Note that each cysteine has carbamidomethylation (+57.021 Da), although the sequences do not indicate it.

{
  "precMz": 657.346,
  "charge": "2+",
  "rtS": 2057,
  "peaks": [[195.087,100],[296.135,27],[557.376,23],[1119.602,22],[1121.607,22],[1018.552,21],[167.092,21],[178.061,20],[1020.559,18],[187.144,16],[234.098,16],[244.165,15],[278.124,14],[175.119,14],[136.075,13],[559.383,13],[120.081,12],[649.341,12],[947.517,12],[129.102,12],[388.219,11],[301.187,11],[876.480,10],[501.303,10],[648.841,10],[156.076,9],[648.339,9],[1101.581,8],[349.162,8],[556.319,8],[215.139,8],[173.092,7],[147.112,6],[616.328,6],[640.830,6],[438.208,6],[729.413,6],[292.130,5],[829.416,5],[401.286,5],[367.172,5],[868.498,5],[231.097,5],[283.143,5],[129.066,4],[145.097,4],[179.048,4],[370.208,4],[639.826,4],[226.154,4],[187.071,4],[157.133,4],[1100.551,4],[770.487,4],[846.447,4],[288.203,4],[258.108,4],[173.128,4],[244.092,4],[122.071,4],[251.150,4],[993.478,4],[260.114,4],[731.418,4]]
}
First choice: GHTAAFIDLSGPK
Probability: 99%
Calculated monoisotopic mass: 1312.6776 Da
Explained intensity: 59%
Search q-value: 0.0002
Source protein: dCTP deaminase (dcd, P63902)
Stretches of unproven order: G1-H2
Assignments:
| m/z | ion |
|---|---|
| 120.081 | F immonium |
| 129.102 | y1-18 |
| 145.097 | internal-TA-28 |
| 147.112 | y1 |
| 167.092 | a2 |
| 173.092 | internal-TA |
| 195.087 | b2 |
| 226.154 | y2-18 |
| 244.165 | y2 |
| 278.124 | b3-18 |
| 296.135 | b3 |
| 301.187 | y3 |
| 349.162 | b4-18 |
| 367.172 | b4 |
| 370.208 | y4-18 |
| 388.219 | y4 |
| 438.208 | b5 |
| 501.303 | y5 |
| 616.328 | y6 |
| 648.339 | parent-18(2+) |
| 648.841 | parent-18(2+) iso1 |
| 649.341 | parent-18(2+) iso2 |
| 729.413 | y7 |
| 876.480 | y8 |
| 947.517 | y9 |
| 1018.552 | y10 |
| 1101.581 | y11-18 |
| 1119.602 | y11 |

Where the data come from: The sample material stems from Escherichia coli. Conditions of this sample: material: cells; medium: M9 minimal medium with glucose; extract: TCA-acetone protein extract, FASP tryptic digest; treatment: 13C-glucose labelling; dose: 5% 13C atom abundance. The proteins underwent trypsin digestion. Peptides were fragmented with HCD and the spectra were recorded on Orbitrap Fusion.